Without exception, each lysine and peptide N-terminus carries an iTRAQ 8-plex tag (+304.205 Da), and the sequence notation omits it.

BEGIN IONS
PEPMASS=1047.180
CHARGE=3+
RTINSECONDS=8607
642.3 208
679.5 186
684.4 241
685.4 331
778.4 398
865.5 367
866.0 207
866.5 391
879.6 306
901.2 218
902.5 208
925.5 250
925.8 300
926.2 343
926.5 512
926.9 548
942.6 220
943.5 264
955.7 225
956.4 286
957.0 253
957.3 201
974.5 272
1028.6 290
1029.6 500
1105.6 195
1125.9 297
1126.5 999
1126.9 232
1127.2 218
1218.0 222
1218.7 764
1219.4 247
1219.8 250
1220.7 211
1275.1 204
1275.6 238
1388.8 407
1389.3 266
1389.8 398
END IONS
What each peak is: none made
Assignment: not identified

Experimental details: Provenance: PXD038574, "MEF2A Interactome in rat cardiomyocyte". The biological material was derived from Rattus norvegicus. Affinity purification of Flag-tagged MEF2A from primary neonatal rat cardiomyocytes was used to define the MEF2A interactome. Sample details: strain: Sprague Dawley; material: primary neonatal cardiomyocytes; treatment: anti-Flag immunoprecipitation; medium: DMEM/F12 with 10% fetal bovine serum; mixed conditions: 3 Flag-MEF2A transfected and 3 non-transfected control IPs. Digestion was done with trypsin. MS/MS on Orbitrap Fusion, fragmentation by CID. Fragment masses are of low resolution, good to about 0.5 m/z.